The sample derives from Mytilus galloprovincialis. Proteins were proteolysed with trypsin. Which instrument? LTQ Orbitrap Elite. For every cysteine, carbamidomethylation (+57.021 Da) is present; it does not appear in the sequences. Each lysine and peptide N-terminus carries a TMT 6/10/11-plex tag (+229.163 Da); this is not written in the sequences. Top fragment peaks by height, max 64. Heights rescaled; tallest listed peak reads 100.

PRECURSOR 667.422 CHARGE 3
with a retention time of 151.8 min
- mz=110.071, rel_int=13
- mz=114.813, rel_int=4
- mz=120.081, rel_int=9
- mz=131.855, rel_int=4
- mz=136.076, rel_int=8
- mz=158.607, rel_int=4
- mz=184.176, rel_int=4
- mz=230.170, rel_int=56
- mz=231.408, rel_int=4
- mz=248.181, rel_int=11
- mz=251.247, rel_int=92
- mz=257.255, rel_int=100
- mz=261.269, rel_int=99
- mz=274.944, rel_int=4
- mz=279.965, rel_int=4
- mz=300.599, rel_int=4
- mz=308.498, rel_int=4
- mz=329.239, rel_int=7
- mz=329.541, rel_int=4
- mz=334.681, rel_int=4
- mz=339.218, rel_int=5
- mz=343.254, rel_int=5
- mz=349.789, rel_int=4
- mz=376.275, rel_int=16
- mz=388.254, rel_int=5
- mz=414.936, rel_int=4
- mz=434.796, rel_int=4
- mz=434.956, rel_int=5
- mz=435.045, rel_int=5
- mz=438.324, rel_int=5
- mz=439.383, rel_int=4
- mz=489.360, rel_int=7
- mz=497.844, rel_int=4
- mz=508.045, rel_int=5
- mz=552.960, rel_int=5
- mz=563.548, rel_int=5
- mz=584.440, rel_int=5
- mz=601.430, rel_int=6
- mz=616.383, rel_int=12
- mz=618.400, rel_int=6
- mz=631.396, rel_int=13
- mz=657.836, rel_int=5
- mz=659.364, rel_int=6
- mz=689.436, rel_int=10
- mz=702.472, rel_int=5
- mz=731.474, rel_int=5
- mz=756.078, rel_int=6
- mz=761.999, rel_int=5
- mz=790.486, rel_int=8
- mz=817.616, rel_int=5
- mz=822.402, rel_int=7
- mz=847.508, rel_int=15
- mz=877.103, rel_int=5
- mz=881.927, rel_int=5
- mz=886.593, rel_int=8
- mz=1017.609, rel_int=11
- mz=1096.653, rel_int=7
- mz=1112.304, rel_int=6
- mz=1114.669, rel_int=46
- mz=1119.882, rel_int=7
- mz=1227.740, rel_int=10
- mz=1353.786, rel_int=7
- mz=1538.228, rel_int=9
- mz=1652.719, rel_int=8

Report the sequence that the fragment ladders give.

The precursor's neutral mass is 1999.244 Da, given m/z 667.422 and charge 3+.

y ions, from the C-terminus, starting at water plus a proton (19.018):
y1 376.275: +357.257 = K(+229.16)
y2 489.360: +113.085 = L/I
y3 618.400: +129.040 = E
y4 689.436: +71.036 = A
y5 790.486: +101.050 = T
y6 847.508: +57.022 = G
y8 1017.609: +170.101 = a mass that would fit A + V, or G + L/I
y9 1114.669: +97.060 = P
y10 1227.740: +113.071 = L/I
MH+ exceeds the last y ion by 772.51, corresponding to a mass that would fit K(+229.16) + W, after taking off the terminal +229.16

Sequence with mass gaps: [772.51 Da]LP[170.101 Da]GTAELK. Read L as L or I.

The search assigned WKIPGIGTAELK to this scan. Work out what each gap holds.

772.51: [TMT6plex]-WK[TMT6plex], 772.500 by calculation
170.101: GI, 170.106 by calculation
Peptide mass: 1999.244 Da (calculated).

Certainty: firm, 99%
Ions assigned: tag ion 230.170, y1 376.275, a1 388.254, b3-H2O²⁺ 434.796, y2 489.360, y3 618.400, y4 689.436, y5 790.486, y6 847.508, b3 886.593, y8 1017.609, y9-H2O 1096.653, y9 1114.669, y10 1227.740